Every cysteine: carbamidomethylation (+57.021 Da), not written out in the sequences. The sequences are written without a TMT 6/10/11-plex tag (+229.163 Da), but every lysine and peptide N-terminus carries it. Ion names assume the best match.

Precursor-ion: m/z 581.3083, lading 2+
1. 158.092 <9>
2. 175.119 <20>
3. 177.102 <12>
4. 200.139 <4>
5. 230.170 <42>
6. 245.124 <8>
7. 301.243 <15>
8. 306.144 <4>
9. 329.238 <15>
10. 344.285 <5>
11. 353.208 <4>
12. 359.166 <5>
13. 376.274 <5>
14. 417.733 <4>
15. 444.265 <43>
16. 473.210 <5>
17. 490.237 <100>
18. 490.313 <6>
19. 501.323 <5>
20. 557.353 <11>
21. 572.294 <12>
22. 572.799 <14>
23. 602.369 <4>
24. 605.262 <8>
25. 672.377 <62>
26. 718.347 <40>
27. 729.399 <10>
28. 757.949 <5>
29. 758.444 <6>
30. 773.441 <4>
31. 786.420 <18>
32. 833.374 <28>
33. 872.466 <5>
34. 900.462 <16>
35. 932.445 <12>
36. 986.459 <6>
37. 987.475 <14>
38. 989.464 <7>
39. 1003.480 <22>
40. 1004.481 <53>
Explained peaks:
y1: 175.119
y5: 490.237
y6: 605.262
y7: 718.347
y8: 833.374
b1: 329.238
b2: 444.265
b3: 557.353
b4: 672.377
b5: 729.399
b6: 786.420
b7: 900.462
y1-NH3: 158.092
y2-NH3: 245.124
y3-NH3: 359.166
y5-NH3: 473.210
a1: 301.243
a7: 872.466
whole tag: 230.170
Possible sequences:
* VDIDGGNSR (confidence 99%)
Molecular formula: C44[13C]4H81N14[15N]O18 | Calculated monoisotopic mass: 1160.5989 Da | Mass error: +2.7 ppm | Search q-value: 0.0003 | Organism: Arabidopsis thaliana | Order not shown by the fragments: none

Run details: Biological source: Arabidopsis thaliana. Sample details: material: seedling. Enzyme: trypsin. Which instrument and fragmentation? Q Exactive and HCD.